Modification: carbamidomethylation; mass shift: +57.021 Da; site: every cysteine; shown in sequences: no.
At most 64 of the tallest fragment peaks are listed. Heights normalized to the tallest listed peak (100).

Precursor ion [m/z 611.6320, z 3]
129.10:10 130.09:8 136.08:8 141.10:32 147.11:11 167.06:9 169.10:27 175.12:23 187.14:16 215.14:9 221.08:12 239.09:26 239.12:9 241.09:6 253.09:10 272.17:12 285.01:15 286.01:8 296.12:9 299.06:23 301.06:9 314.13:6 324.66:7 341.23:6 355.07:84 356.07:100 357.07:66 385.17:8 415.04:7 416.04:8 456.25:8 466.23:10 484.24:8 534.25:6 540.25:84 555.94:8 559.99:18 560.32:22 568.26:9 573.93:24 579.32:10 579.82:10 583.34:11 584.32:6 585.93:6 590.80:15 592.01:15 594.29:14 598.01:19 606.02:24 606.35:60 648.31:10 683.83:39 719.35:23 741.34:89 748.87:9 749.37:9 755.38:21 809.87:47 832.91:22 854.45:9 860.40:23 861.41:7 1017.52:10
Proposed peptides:
  ITHDADRFGTPNTMTR: probable
Formula: C76H121N25O26S
Theoretical neutral mass: 1831.8635 Da
Matched intensity: 31%
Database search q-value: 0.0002
Taxon: Frankia alni
Observed mass: 1831.874 Da
Marked peaks:
129.10 10 ?
130.09 8 ?
136.08 8 ?
141.10 32 ?
147.11 11 ?
167.06 9 ?
169.10 27 ?
175.12 23 y1
187.14 16 a2
215.14 9 b2
221.08 12 ?
239.09 26 ?
239.12 9 ?
241.09 6 ?
253.09 10 ?
272.17 12 ?
285.01 15 ?
286.01 8 ?
296.12 9 ?
299.06 23 ?
301.06 9 ?
314.13 6 ?
324.66 7 ?
341.23 6 ?
355.07 84 ?
356.07 100 ?
357.07 66 ?
385.17 8 ?
415.04 7 ?
416.04 8 ?
456.25 8 ?
466.23 10 ?
484.24 8 ?
534.25 6 ?
540.25 84 y14+++
555.94 8 ?
559.99 18 ?
560.32 22 ?
568.26 9 ?
573.93 24 y15+++
579.32 10 ?
579.82 10 ?
583.34 11 ?
584.32 6 ?
585.93 6 ?
590.80 15 y10++
592.01 15 ?
594.29 14 ?
598.01 19 ?
606.02 24 ?
606.35 60 ?
648.31 10 y11++
683.83 39 y12++
719.35 23 y6
741.34 89 y13++
748.87 9 ?
749.37 9 ?
755.38 21 ?
809.87 47 y14++
832.91 22 ?
854.45 9 ?
860.40 23 y15++
861.41 7 ?
1017.52 10 ?

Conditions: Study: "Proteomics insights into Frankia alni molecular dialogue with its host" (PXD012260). Organism: Frankia alni ACN14a. Digestion: trypsin. Recorded on Q Exactive.